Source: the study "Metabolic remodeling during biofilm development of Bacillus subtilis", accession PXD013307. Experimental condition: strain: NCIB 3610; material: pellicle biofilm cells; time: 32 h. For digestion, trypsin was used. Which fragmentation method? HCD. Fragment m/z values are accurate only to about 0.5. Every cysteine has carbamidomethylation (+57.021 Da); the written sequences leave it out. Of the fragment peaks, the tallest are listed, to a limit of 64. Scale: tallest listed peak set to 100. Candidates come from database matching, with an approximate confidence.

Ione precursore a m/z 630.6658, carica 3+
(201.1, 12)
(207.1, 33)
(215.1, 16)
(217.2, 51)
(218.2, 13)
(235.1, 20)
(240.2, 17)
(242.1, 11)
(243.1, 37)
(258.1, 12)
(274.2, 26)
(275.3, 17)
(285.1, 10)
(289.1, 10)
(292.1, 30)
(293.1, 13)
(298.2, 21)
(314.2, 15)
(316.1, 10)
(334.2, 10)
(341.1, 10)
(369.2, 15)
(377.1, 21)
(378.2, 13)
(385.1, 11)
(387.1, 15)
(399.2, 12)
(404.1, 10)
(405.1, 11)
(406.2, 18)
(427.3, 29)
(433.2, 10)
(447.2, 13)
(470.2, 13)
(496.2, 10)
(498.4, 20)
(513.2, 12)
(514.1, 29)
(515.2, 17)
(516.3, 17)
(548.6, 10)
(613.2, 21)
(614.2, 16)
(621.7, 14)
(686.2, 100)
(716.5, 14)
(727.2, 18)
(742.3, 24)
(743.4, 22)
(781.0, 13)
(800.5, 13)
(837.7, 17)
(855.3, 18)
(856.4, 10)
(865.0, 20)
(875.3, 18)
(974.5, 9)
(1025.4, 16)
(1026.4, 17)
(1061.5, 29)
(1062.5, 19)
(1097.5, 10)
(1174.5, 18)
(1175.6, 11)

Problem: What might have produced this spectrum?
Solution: SEIEGTVISVNQEAASKK, secure, 99%

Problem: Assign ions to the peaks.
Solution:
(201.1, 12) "n/a"
(207.1, 33) "n/a"
(215.1, 16) "n/a"
(217.2, 51) "b2 or y4++"
(218.2, 13) "n/a"
(235.1, 20) "n/a"
(240.2, 17) "n/a"
(242.1, 11) "n/a"
(243.1, 37) "n/a"
(258.1, 12) "n/a"
(274.2, 26) "n/a"
(275.3, 17) "n/a"
(285.1, 10) "n/a"
(289.1, 10) "n/a"
(292.1, 30) "n/a"
(293.1, 13) "n/a"
(298.2, 21) "n/a"
(314.2, 15) "n/a"
(316.1, 10) "n/a"
(334.2, 10) "n/a"
(341.1, 10) "n/a"
(369.2, 15) "n/a"
(377.1, 21) "n/a"
(378.2, 13) "n/a"
(385.1, 11) "n/a"
(387.1, 15) "n/a"
(399.2, 12) "n/a"
(404.1, 10) "n/a"
(405.1, 11) "n/a"
(406.2, 18) "n/a"
(427.3, 29) "n/a"
(433.2, 10) "y4"
(447.2, 13) "n/a"
(470.2, 13) "n/a"
(496.2, 10) "n/a"
(498.4, 20) "n/a"
(513.2, 12) "n/a"
(514.1, 29) "n/a"
(515.2, 17) "n/a"
(516.3, 17) "b5"
(548.6, 10) "n/a"
(613.2, 21) "n/a"
(614.2, 16) "n/a"
(621.7, 14) "n/a"
(686.2, 100) "n/a"
(716.5, 14) "y14++ or b7"
(727.2, 18) "n/a"
(742.3, 24) "n/a"
(743.4, 22) "n/a"
(781.0, 13) "y15++"
(800.5, 13) "n/a"
(837.7, 17) "y16++"
(855.3, 18) "n/a"
(856.4, 10) "n/a"
(865.0, 20) "n/a"
(875.3, 18) "y8"
(974.5, 9) "y9"
(1025.4, 16) "n/a"
(1026.4, 17) "n/a"
(1061.5, 29) "y10"
(1062.5, 19) "y10 13C"
(1097.5, 10) "n/a"
(1174.5, 18) "y11"
(1175.6, 11) "y11 13C"

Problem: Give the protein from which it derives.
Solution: Putative efflux system component YknX (yknX, O31710), residues 186 to 203.

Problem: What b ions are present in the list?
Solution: b5.

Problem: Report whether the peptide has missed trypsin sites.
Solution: The enzyme failed to cut after K17, giving a count of 1.

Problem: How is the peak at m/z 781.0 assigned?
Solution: For m/z 781.0, the assignment is y15++: the last 15 residues (EGTVISVNQEAASKK), charge 2+.